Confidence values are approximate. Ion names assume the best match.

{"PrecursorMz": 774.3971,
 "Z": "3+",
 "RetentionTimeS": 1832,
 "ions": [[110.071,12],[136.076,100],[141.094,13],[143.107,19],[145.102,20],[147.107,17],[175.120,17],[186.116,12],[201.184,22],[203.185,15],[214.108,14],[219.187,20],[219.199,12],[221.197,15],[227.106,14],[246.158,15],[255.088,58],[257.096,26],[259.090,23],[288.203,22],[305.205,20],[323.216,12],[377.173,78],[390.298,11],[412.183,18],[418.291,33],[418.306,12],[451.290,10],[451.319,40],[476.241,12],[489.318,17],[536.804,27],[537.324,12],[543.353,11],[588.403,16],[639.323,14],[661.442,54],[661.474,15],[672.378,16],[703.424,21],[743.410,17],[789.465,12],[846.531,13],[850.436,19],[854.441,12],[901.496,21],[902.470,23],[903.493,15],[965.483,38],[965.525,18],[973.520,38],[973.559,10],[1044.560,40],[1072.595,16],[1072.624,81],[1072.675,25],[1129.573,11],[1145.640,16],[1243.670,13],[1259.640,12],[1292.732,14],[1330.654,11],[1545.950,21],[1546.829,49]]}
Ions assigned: 175.120 -> y1; 246.158 -> y2; 390.298 -> a1; 418.291 -> b1; 543.353 -> y5; 588.403 -> b3; 703.424 -> b4; 902.470 -> y8; 965.483 -> b6; 973.520 -> y9; 1044.560 -> y10; 1259.640 -> y12; 1330.654 -> b10-H2O
Match: (itraq8)-IAVDM(ox)DPNTAAETEALIAR
Conf.: 99%
Close rivals: none close
Modified residues: an iTRAQ 8-plex tag on the N-terminus and oxidation on M5
Chemical formula: C91[13C]7H165N26[15N]O35S
Calculated monoisotopic mass: 2320.1887 Da
Explained intensity: 20%
Bond coverage: 11 of 18
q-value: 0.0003
Measured neutral mass: 2320.169 Da
Order taken from the database: A2-V3, M5-D6, N8-T9, E12-E14, A15-I17

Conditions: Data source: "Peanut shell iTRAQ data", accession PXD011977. Sampled organism(s): Arachis hypogaea. iTRAQ-labelled peptides pooled, fractionated by high-pH (pH 9.8) reversed-phase HPLC on a Prominence system, fractions analysed on a TripleTOF 5600. Sample conditions: run type: fraction series; material: shell; extract: high-pH reversed-phase peptide fraction; itraq channels: mixed treatment conditions. enzyme=trypsin. Measurements were performed with TripleTOF 5600 as the instrument.